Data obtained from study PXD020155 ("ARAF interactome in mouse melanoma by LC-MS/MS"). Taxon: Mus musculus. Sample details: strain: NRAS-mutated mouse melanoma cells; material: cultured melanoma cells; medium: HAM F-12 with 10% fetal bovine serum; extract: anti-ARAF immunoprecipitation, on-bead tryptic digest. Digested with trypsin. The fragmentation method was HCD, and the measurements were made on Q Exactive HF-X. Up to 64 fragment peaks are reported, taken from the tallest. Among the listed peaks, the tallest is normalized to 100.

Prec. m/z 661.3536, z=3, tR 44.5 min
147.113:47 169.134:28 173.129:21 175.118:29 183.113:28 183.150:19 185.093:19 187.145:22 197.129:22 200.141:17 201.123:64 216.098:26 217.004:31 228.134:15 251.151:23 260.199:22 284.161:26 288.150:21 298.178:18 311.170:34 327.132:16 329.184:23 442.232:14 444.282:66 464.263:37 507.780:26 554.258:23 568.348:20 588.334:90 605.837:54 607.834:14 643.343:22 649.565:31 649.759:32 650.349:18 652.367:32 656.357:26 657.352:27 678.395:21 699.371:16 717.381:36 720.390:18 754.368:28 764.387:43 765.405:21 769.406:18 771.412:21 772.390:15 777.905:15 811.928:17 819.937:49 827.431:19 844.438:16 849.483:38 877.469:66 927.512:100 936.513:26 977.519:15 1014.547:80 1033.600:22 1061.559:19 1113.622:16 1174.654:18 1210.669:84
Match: LSQVN(deam)GATPVSPIEPESKK (near certain, 99%)
Modifications: deamidation on N5; Elemental formula: C86H144N22O31; Monoisotopic mass: 1981.0368 Da; Mass error: +1.1 ppm; Bonds covered: 12 of 18; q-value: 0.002; Source protein: Myb-binding protein 1A (Mybbp1a, Q7TPV4); Protein positions: 1270-1288; Residues the ladder does not order: L1-S2, G6-A7, P12-I13, P15-K18
Fragment matches:
| m/z | ion |
|---|---|
| 147.11 | y1 |
| 169.13 | PV-CO internal |
| 173.13 | a2 |
| 183.11 | b2-H2O |
| 185.09 | SP internal |
| 197.13 | PV internal |
| 200.14 | QV-CO internal |
| 201.12 | b2 |
| 216.10 | SQ internal |
| 228.13 | QV internal |
| 284.16 | PVS internal |
| 298.18 | TPV internal |
| 311.17 | b3-H2O |
| 329.18 | b3 |
| 442.23 | PESK internal |
| 464.26 | y8 2+ |
| 507.78 | y9 2+ |
| 588.33 | y5 |
| 605.84 | y11 2+ |
| 656.36 | y12 2+ |
| 699.37 | y6-H2O |
| 717.38 | y6 |
| 720.39 | y14 2+ |
| 754.37 | b8-H2O |
| 769.41 | y15-NH3 2+ |
| 772.39 | b8 |
| 777.91 | y15 2+ |
| 827.43 | y16 2+ |
| 927.51 | y8 |
| 1014.55 | y9 |
| 1113.62 | y10 |
| 1210.67 | y11 |